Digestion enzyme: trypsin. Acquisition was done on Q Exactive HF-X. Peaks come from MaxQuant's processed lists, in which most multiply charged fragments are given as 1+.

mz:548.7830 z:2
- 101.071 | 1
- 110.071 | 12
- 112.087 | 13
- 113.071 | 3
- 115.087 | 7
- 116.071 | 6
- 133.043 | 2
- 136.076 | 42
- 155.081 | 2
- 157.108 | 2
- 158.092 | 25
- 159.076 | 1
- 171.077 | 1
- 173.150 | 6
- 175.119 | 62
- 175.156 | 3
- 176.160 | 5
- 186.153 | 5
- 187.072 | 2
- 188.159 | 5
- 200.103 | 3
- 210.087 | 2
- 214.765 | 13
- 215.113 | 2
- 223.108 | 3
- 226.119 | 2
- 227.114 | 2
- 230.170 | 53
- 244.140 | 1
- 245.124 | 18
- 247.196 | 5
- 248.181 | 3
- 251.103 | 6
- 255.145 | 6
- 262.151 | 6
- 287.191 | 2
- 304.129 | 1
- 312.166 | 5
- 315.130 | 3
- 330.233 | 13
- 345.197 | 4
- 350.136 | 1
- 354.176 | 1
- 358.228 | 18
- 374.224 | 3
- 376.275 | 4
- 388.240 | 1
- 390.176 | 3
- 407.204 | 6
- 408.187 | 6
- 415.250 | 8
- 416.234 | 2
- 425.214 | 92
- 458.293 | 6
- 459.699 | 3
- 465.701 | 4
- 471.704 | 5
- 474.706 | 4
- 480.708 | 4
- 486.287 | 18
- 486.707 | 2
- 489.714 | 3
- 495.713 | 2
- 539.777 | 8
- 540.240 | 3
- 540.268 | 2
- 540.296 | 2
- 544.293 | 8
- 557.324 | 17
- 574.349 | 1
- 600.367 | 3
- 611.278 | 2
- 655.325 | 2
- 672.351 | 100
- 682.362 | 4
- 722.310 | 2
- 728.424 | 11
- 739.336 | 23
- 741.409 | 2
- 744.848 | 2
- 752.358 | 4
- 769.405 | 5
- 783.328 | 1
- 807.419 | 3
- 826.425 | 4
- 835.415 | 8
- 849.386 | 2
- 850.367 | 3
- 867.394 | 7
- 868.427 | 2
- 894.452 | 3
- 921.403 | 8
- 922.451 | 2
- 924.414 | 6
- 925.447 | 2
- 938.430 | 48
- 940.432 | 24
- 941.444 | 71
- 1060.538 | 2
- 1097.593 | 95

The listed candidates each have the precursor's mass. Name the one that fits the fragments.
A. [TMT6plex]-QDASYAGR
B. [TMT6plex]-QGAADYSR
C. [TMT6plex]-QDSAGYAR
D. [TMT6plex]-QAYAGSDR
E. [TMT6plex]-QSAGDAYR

Option B. Matched ions (b and y): 5 for A, 13 for B, 4 for C, 5 for D and 4 for E.

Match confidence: 99%
Annotation: 101.071 (Q immonium) | 112.087 (R-17 immonium) | 136.076 (Y immonium) | 157.108 (y1-18) | 158.092 (y1-17) | 159.076 (internal-AD-28) | 175.119 (y1) | 187.072 (internal-AD) | 200.103 (internal-GAA) | 223.108 (internal-YS-28) | 230.170 (cleaved tag) | 244.140 (y2-18) | 245.124 (y2-17) | 251.103 (internal-YS) | 262.151 (y2) | 315.130 (internal-GAAD) | 330.233 (a1) | 350.136 (internal-ADY) | 358.228 (b1) | 407.204 (y3-18) | 408.187 (y3-17) | 415.250 (b2) | 425.214 (y3) | 458.293 (a3) | 486.287 (b3) | 539.777 (precursor-18(2+)) | 540.240 (y4) | 540.268 (precursor-17(2+)) | 540.296 (b4-17) | 557.324 (b4) | 611.278 (y5) | 655.325 (b5-17) | 672.351 (b5) | 722.310 (y7-17) | 739.336 (y7) | 807.419 (a6) | 835.415 (b6) | 894.452 (a7) | 922.451 (b7)